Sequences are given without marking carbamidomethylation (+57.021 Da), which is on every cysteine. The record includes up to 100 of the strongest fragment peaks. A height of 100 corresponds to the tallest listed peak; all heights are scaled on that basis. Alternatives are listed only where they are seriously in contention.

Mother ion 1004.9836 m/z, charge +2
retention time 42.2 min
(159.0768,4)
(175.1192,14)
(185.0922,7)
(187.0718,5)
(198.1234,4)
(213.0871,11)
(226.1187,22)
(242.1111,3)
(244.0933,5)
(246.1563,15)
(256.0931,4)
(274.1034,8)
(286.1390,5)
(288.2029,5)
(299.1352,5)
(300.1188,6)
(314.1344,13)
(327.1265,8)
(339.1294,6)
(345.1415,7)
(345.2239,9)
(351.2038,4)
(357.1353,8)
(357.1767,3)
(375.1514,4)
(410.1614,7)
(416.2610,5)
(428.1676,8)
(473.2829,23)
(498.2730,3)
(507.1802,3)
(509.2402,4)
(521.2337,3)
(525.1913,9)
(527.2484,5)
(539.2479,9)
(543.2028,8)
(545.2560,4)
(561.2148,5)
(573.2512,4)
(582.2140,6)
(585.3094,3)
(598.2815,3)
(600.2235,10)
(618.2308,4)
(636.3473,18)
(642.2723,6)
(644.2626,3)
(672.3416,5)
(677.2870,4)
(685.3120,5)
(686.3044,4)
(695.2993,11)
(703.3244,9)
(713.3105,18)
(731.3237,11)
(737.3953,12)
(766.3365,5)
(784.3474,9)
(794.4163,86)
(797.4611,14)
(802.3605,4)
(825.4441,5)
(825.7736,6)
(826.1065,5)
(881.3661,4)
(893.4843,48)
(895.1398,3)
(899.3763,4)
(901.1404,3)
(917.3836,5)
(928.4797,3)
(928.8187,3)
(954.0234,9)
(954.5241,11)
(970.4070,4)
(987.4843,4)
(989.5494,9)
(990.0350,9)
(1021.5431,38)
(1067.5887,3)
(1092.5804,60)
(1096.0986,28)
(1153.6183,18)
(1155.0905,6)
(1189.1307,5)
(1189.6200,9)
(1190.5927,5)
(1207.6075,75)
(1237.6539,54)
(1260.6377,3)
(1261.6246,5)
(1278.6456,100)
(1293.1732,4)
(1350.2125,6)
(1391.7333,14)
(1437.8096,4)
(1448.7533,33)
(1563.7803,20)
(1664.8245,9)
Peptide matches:
- ADGTTDGLADAQVGTYGAVAR 0.99
Precursor error: +1.4 ppm; Cleavages seen: 19 of 20; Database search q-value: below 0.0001; Protein: Methyltransferase (FRAAL4035, Q0RIJ1); Position in protein: 263-283; Organism: Frankia alni; Order not fixed by the main ion series: A1-D2
Interpreted peaks:
a2: 159.0768
y1: 175.1192
b2: 187.0718
b3: 244.0933
y2: 246.1563
int. DGT-18: 256.0931
int. DGT: 274.1034
int. DGL: 286.1390
b4-18: 327.1265
b4: 345.1415
y3: 345.2239
int. DGLA: 357.1767
int. DGTT: 375.1514
y4: 416.2610
y5: 473.2829
b6-18: 543.2028
b6: 561.2148
b7-18: 600.2235
b7: 618.2308
y6: 636.3473
a8: 703.3244
b8-18: 713.3105
b8: 731.3237
y7: 737.3953
b9-18: 784.3474
y8: 794.4163
b9: 802.3605
y9: 893.4843
b10-18: 899.3763
b10: 917.3836
b11-18: 970.4070
y10: 1021.5431
y11: 1092.5804
y12: 1207.6075
y13-18: 1260.6377
y13-17: 1261.6246
y13: 1278.6456
y14: 1391.7333
y15: 1448.7533
y16: 1563.7803
y17: 1664.8245

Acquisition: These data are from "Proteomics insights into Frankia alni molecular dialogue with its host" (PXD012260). Species sampled: Frankia alni ACN14a. The sample: strain: ACN14a. Protein cleavage by trypsin. Instrument used: Q Exactive.